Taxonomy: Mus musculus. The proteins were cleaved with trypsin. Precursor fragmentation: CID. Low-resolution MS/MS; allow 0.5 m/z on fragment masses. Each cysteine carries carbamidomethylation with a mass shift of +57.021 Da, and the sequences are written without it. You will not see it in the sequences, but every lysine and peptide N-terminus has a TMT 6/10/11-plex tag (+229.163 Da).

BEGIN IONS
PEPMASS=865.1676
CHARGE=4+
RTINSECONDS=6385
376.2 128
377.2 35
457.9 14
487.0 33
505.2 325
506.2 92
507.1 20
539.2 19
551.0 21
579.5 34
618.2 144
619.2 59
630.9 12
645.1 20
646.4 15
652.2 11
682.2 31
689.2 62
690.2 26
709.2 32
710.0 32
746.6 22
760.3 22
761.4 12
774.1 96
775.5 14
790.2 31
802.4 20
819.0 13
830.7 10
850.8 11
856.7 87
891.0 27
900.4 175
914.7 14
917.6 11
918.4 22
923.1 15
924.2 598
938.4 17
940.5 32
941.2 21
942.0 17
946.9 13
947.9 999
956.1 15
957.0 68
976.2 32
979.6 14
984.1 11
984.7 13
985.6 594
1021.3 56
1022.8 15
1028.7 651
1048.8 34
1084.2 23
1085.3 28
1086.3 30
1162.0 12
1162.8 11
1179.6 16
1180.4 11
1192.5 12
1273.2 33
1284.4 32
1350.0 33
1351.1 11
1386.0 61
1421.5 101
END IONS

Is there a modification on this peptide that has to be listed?
No modifications to list.

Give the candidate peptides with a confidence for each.
VHWYVGEGMEEGEFSEAREDMAALEK
Probability: 99%

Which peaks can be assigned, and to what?
376.2 [y1], 377.2 [y1 13C], 505.2 [y2], 506.2 [y2 13C], 618.2 [y3], 619.2 [y3 13C], 689.2 [y4], 690.2 [y4 13C], 709.2 [b10++], 760.3 [y5], 761.4 [y5 13C], 774.1 [b11++], 856.7 [b20+++], 900.4 [b21+++], 924.2 [b22+++], 940.5 [b14++], 985.6 [b24+++], 1084.2 [b17++], 1085.3 [y17++]

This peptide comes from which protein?
Tubulin alpha-1A chain (Tuba1a, P68369), residues 405 to 430 (other genes whose proteins hold it: 3).